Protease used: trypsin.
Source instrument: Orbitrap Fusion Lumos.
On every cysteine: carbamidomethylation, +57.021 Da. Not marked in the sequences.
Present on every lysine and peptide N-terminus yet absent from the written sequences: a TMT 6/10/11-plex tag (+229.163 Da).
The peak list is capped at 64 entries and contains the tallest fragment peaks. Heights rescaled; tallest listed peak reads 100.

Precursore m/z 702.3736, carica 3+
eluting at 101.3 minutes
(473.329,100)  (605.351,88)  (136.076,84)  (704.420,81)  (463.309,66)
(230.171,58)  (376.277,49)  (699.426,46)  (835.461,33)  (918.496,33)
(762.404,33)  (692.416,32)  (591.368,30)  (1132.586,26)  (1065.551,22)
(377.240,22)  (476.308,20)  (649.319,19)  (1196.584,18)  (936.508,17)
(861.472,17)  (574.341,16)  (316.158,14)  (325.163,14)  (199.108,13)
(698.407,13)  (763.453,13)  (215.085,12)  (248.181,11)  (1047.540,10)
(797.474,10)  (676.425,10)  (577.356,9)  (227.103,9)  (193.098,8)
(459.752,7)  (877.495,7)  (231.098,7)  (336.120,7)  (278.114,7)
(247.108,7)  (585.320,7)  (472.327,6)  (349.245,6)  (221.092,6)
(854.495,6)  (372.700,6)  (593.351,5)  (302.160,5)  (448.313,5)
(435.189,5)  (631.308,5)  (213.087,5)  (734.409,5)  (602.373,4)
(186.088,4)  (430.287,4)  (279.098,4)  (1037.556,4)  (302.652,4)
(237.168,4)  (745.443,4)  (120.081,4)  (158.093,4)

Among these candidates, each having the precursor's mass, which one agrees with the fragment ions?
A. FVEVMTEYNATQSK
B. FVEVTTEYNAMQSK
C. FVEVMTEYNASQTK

A fits best. Compare the matched b and y ions: 13 for A, 7 for B and 11 for C.

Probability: 99%
Fragment assignments: 605.35 b(3), 136.08 Y immonium, 704.42 b(4), 463.31 y(2), 230.17 intact tag, 376.28 y(1), 835.46 b(5), 918.50 b(6)-H2O, 692.42 y(4), 591.37 y(3), 1065.55 b(7), 377.24 b(1), 476.31 b(2), 936.51 b(6), 574.34 y(3)-NH3, 763.45 y(5), 1047.54 b(7)-H2O, 676.43 a(4), 577.36 a(3), 877.50 y(6), 231.10 internal-TE, 278.11 internal-YN, 349.25 a(1), 448.31 a(2), 213.09 internal-TE-H2O, 186.09 internal-NA, 1037.56 a(7), 745.44 y(5)-H2O, 120.08 F immonium, 158.09 internal-NA-CO
Likely interfering peptide: GM(ox)NTLVGYDLVPEPK [z=3] - 473.33 y(2), 602.37 y(3), 649.32 b(4), 699.43 y(4), 762.40 b(5), 861.47 b(6), 1196.58 b(9)